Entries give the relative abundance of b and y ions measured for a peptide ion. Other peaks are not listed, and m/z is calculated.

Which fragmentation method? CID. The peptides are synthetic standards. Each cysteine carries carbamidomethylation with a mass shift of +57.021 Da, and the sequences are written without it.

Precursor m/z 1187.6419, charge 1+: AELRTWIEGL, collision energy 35
431.250 1 y4+
470.272 2 b4+
571.320 1 b5+
617.329 1 y5+
718.377 1 y6+
757.399 1 b6+
870.483 3 b7+
874.478 6 y7+
987.562 100 y8+
999.526 25 b8+
1056.547 7 b9+
1116.605 1 y9+

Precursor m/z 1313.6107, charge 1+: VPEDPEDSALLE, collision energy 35
441.198 5 b4+
445.266 1 y4+
532.298 1 y5+
538.251 1 b5+
647.325 1 y6+
667.293 11 b6+
782.320 35 b7+
869.352 6 b8+
873.420 45 y8+
940.389 46 b9+
988.447 4 y9+
1053.474 59 b10+
1117.490 2 y10+
1166.558 100 b11+
1214.542 9 y11+

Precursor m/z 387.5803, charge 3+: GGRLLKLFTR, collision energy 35
115.050 1 b2+
136.079 1 b3++
175.119 8 y1+
192.621 1 b4++
212.121 2 y3++
249.163 1 b5++
268.663 27 y4++
271.151 5 b3+
276.167 29 y2+
313.211 11 b6++
332.711 9 y5++
369.753 62 b7++
384.235 1 b4+
389.253 1 y6++
423.235 100 y3+
443.287 5 b8++
445.795 2 y7++
493.811 1 b9++
497.319 60 b5+
523.845 2 y8++
536.319 66 y4+
552.356 1 y9++
625.414 44 b6+
664.414 3 y5+
738.498 1 b7+
777.498 1 y6+
885.567 1 b8+

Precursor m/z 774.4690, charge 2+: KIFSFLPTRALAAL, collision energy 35
242.186 1 b2+
274.176 1 y3+
358.227 1 y7++
387.260 1 y4+
389.255 2 b3+
417.250 1 b7++
458.297 3 y5+
463.295 1 y9++
476.287 2 b4+
545.824 1 b9++
580.345 1 y11++
581.343 3 b10++
614.398 3 y6+
623.355 17 b5+
637.885 26 b11++
653.880 1 y12++
673.403 52 b12++
708.922 55 b13++
715.446 3 y7+
736.439 40 b6+
812.499 100 y8+
833.492 1 b7+
925.583 34 y9+
934.540 1 b8+
1072.651 14 y10+
1090.641 3 b9+
1159.683 16 y11+
1161.678 4 b10+
1274.762 4 b11+
1306.752 31 y12+
1345.799 2 b12+
1416.836 1 b13+
1419.836 9 y13+

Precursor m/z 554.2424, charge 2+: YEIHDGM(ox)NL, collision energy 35
246.145 10 y2+
272.132 1 b4++
293.113 24 b2+
358.156 1 b6++
393.180 2 y3+
406.197 3 b3+
408.189 2 y7++
431.674 3 b7++
450.202 7 y4+
472.711 1 y8++
488.695 100 b8++
543.256 12 b4+
565.229 3 y5+
658.283 6 b5+
702.288 12 y6+
715.305 3 b6+
815.372 29 y7+
862.340 33 b7+
944.414 2 y8+
976.383 12 b8+

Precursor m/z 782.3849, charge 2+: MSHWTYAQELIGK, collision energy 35
317.218 4 y3+
344.205 1 y6++
356.139 8 b3+
430.302 3 y4+
439.187 2 b7++
461.256 1 y8++
503.216 1 b8++
542.218 8 b4+
559.345 4 y5+
567.737 2 b9++
624.279 5 b10++
643.266 11 b5+
673.349 100 y11++
680.821 5 b11++
687.404 5 y6+
709.332 8 b12++
716.865 5 y12++
758.441 14 y7+
806.329 7 b6+
877.366 5 b7+
921.504 22 y8+
1005.425 7 b8+
1022.552 42 y9+
1134.467 6 b9+
1208.631 29 y10+
1247.551 8 b10+
1345.690 1 y11+
1360.635 17 b11+
1417.657 4 b12+
1432.722 1 y12+

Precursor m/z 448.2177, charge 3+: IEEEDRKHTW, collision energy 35
205.097 2 y1+
222.106 1 y3++
243.134 16 b2+
286.153 1 y4++
306.145 5 y2+
364.204 4 y5++
372.177 2 b3+
421.717 15 y6++
450.725 1 b7++
486.238 3 y7++
501.219 2 b4+
519.254 4 b8++
550.760 72 y8++
569.778 6 b9++
571.299 1 y4+
615.281 100 y9++
616.246 8 b5+
727.400 1 y5+
772.347 1 b6+
842.427 1 y6+
900.442 1 b7+
971.469 1 y7+